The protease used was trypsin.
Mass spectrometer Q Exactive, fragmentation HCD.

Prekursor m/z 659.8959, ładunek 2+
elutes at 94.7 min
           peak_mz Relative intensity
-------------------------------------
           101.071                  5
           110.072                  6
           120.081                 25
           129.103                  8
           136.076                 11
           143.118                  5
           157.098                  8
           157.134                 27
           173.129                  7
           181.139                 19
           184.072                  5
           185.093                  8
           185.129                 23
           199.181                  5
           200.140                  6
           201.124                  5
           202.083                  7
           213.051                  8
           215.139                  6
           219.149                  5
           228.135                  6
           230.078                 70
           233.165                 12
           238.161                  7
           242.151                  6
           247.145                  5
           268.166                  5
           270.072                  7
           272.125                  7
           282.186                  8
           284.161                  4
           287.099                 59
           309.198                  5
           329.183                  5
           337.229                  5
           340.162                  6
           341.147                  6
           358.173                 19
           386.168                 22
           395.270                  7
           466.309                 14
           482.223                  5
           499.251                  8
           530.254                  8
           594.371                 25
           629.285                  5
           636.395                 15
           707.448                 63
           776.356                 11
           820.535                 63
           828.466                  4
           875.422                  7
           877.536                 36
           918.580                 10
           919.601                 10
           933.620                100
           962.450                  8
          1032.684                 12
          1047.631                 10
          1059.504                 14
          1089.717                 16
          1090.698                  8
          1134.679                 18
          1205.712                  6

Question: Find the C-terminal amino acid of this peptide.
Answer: Arginine (R).

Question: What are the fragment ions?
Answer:
imm(Q): 101.07
GV-CO internal: 129.10
GV internal: 157.10
AL-CO internal: 157.13
y1: 181.14
AL internal: 185.13
a2: 202.08
b2-NH3: 213.05
LT internal: 215.14
b2: 230.08
LQ internal: 242.15
b3-NH3: 270.07
DGV internal: 272.13
y2: 282.19
b3: 287.10
a4: 358.17
b4: 386.17
y3: 395.27
y4: 466.31
b5-NH3: 482.22
b5: 499.25
y5: 594.37
y6: 707.45
y7: 820.54
y8: 933.62
y9: 1032.68
y10: 1089.72

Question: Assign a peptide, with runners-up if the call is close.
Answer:
* NDGVLLLQALTR[+6.0201] (99%)

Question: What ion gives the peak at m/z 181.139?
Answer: Ion y1 is the peak at m/z 181.139: the last residue (R), charge 1+.

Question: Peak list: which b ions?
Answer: b2, b3, b4 and b5.

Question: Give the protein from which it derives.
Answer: General vesicular transport factor p115 (USO1, O60763), residues 184 to 195.

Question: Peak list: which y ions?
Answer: y1, y2, y3, y4, y5, y6, y7, y8, y9 and y10.